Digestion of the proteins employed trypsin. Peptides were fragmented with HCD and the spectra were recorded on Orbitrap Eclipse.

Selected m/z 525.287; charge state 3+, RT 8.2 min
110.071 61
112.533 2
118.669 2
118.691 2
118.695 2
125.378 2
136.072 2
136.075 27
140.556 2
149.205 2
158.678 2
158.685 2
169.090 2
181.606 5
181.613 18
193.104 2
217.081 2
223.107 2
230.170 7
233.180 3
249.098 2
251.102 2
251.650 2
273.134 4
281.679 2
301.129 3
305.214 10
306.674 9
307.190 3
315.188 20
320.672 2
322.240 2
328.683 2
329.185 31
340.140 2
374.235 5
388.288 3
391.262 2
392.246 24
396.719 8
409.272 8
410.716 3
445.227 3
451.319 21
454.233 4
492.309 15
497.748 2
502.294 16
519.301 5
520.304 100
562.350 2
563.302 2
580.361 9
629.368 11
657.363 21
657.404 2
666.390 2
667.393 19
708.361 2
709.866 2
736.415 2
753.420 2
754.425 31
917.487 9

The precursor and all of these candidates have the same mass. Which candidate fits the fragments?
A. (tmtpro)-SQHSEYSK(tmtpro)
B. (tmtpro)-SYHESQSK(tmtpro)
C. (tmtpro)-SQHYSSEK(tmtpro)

C

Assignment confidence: 0.99
Labelled peaks:
520.304  b2
110.071  immonium H
329.185  b3(2+)
754.425  y4
136.075  immonium Y
392.246  b1
451.319  y1
657.363  b3
667.393  y3
502.294  b2-H2O
492.309  a2
629.368  a3
305.214  whole tag
580.361  y2
917.487  y5
273.134  internal HY-CO
454.233  b5(2+)
445.227  b5-H2O(2+)
301.129  internal HY
410.716  b4(2+)
562.350  y2-H2O
736.415  y4-H2O
223.107  internal YS-CO
251.102  internal YS
497.748  b6(2+)
320.672  b3-NH3(2+)
217.081  internal SE
281.679  y2-H2O(2+)